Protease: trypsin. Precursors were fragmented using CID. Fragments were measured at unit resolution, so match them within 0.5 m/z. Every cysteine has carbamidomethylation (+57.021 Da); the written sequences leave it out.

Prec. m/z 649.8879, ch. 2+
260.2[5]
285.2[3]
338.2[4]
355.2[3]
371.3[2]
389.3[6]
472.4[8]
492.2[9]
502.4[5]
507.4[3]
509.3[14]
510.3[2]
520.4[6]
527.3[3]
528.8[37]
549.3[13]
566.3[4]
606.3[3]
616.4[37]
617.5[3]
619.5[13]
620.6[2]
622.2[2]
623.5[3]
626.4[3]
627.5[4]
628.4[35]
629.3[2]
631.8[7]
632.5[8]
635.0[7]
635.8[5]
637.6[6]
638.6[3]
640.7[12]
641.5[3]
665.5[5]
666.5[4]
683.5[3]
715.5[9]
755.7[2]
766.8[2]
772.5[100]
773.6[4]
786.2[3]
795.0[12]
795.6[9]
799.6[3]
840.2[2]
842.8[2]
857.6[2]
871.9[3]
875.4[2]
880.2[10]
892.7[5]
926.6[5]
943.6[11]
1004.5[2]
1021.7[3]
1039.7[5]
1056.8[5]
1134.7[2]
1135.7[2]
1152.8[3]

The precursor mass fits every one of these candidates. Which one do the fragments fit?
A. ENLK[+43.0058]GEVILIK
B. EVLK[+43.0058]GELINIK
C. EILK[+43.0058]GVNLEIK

Answer: C

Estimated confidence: fairly confident
Fragment ions:
  260.2 y2
  389.3 y3
  502.4 y4
  616.4 y5
  715.5 y6
  772.5 y7
  943.6 y8
  472.4 y8++
  1056.8 y9
  528.8 y9++
  527.3 b4
  683.5 b6
  371.3 y3-H2O
  926.6 y8-NH3
  338.2 b3-H2O
  509.3 b4-H2O
  566.3 b5-H2O
  1134.7 b10-H2O
  640.7 parent-H2O++
  617.5 y5 isotope
  773.6 y7 isotope